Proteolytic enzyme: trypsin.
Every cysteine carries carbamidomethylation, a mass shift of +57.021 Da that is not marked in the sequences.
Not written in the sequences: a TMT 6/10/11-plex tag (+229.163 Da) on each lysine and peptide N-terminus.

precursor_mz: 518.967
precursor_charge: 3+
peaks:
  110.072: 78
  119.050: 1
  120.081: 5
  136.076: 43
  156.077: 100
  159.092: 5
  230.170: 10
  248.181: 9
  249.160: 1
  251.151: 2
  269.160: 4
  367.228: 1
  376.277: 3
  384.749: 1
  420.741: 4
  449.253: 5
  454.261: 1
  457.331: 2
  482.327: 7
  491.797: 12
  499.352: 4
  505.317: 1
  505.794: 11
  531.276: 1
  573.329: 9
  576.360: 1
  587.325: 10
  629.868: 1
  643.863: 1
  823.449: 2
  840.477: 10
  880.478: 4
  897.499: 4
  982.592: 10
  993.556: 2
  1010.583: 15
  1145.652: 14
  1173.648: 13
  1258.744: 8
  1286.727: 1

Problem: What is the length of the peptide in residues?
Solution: Length: 11 residues.

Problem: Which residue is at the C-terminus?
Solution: Histidine, i.e. H.

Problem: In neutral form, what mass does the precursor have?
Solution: 1553.879 Da [(m/z − 1.00728) × 3].

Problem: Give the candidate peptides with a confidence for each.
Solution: LRPEDGLYLIH - 0.99

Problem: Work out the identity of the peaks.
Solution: 110.072 (immonium H), 136.076 (immonium Y), 156.077 (y1), 230.170 (tag ion), 251.151 (y2-H2O), 269.160 (y2), 420.741 (b5++), 449.253 (b6++), 482.327 (b2-NH3), 499.352 (b2), 505.794 (b7++), 587.325 (b8++), 643.863 (b9++), 823.449 (b5-NH3), 840.477 (b5), 880.478 (b6-NH3), 897.499 (b6), 982.592 (a7), 993.556 (b7-NH3), 1010.583 (b7), 1145.652 (a8), 1173.648 (b8), 1286.727 (b9)

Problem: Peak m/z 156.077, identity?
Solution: m/z 156.077 is labelled y1, which refers to the last residue (H), charge 1+.

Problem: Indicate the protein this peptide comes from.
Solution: Non-receptor tyrosine-protein kinase TYK2 (TYK2, P29597), residues 464 to 474.

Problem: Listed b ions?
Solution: b2, b5, b6, b7, b8 and b9.

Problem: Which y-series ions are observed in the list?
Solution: y1 and y2.